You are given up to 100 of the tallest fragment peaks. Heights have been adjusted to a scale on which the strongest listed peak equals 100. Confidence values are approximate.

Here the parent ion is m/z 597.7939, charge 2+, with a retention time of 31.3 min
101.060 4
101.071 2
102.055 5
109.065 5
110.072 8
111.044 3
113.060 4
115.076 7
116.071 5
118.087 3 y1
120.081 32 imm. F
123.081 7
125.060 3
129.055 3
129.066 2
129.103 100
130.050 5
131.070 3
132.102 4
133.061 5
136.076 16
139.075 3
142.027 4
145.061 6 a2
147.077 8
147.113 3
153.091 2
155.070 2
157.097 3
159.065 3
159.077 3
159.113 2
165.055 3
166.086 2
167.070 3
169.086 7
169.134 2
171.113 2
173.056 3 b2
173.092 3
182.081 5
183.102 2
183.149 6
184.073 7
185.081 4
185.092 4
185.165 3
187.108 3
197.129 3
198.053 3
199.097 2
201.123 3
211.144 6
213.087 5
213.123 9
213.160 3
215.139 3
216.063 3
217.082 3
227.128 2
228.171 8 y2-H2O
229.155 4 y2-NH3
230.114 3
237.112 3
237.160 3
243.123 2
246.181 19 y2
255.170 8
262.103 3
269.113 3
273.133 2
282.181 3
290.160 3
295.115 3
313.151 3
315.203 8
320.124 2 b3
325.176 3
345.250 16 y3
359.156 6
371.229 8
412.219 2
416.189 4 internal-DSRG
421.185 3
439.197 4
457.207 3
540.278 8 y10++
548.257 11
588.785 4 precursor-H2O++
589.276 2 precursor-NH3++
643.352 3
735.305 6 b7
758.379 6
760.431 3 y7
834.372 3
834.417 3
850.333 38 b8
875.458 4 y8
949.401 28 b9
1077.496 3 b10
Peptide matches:
- DGFDSRGDVKV (confidence 98%)
Mods: none | Formula: C50H79N15O19 | Precursor error: +4.7 ppm | Matched intensity: 31% | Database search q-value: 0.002 | Protein's organism: Mus musculus | Precursor neutral mass: 1193.573 Da | Residues whose order the peaks leave open: S5-G7

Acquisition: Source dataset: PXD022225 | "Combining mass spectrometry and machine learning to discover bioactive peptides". The material is from Mus musculus. Sample details: material: brain; strain: C57BL/KS; genotype: Lepr db/+; health: lean control; time: age 15 weeks. Digestion: none; peptides measured without protease treatment. Acquired with HCD fragmentation.